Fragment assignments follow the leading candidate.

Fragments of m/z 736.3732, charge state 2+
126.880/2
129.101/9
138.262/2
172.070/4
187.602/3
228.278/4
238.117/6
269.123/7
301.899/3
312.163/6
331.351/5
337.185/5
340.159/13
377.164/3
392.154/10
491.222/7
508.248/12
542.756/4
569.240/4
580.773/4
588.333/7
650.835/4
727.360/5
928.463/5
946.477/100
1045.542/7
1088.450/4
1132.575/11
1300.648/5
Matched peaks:
y6 588.333
y10 946.477
y11 1045.542
y12 1132.575
y14 2+ 650.835
b2 172.070
b3 269.123
b4 340.159
y1-H2O 129.101
y10-H2O 928.463
b6-H2O 508.248
a4 312.163
parent-H2O 2+ 727.360
Best match: [+57.0215]-GGPASVPSSSPGTSVK - tentative
Precursor neutral mass: 1470.732 Da

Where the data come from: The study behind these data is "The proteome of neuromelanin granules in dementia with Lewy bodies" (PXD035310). The sample was prepared from Homo sapiens. Digestion was done with trypsin. Recorded with HCD fragmentation (instrument: Orbitrap Fusion Lumos).